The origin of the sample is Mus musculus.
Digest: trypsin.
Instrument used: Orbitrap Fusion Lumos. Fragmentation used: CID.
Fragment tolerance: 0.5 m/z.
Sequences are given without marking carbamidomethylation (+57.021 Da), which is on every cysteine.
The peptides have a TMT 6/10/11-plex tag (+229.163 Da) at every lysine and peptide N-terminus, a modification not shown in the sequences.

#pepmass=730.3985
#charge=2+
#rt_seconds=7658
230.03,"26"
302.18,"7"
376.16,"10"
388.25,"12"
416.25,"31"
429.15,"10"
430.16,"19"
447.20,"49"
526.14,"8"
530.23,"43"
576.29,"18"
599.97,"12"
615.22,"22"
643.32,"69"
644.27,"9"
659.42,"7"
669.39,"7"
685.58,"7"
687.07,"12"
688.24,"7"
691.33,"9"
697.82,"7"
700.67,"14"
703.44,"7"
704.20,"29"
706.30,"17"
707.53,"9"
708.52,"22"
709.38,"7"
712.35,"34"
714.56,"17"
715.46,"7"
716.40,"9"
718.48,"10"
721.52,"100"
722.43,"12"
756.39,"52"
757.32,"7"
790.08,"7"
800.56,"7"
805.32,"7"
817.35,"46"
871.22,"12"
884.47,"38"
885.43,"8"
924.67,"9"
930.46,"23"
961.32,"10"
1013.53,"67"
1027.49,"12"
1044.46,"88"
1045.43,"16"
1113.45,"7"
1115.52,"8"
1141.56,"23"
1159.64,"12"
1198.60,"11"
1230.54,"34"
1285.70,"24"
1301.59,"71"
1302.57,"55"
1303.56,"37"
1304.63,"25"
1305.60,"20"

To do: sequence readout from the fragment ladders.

The precursor, m/z 730.3985 with charge state 2+, has neutral mass 1458.782 Da.

y series, read from the C-terminus, starting from water plus a proton (19.018):
y 447.20: +428.18 = a gap that fits A + K(+229.16) (order open)
y 576.29: +129.09 = E
y 704.20: +127.91 = Q
y 817.35: +113.15 = L/I
y 930.46: +113.11 = L/I
y 1044.46: +114.00 = N
Delta (MH+ - last y): 415.33 = W with the terminal +229.16

Here is the b series, read from the N-terminus and starting from a proton (1.007):
b1 416.25: +415.24 = W with the terminal +229.16
b2 530.23: +113.98 = N
b3 643.32: +113.09 = L/I
b4 756.39: +113.07 = L/I
b5 884.47: +128.08 = Q
b6 1013.53: +129.06 = E
b7 1141.56: +128.03 = Q
b8 1198.60: +57.04 = G
b9 1285.70: +87.10 = S
Taking water and the last b ion from MH+ leaves 156.08 = R

WNLLQEQGSR, calculated mass 1458.778 Da, is the peptide that was matched. Telling L from I takes more than these masses.

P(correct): 99%
Annotation: {"y_3-NH3": 302.18, "a_1": 388.25, "b_1": 416.25, "y_4-H2O": 429.15, "y_4-NH3": 430.16, "y_4": 447.20, "b_2": 530.23, "y_5": 576.29, "a_3": 615.22, "b_3": 643.32, "b_3 isotope": 644.27, "y_6": 704.20, "precursor-H2O 2+": 721.52, "b_4": 756.39, "b_4 isotope": 757.32, "y_7": 817.35, "b_5": 884.47, "b_5 isotope": 885.43, "y_8": 930.46, "b_6": 1013.53, "y_9-NH3": 1027.49, "y_9": 1044.46, "y_9 isotope": 1045.43, "b_7": 1141.56, "b_8": 1198.60, "b_9": 1285.70}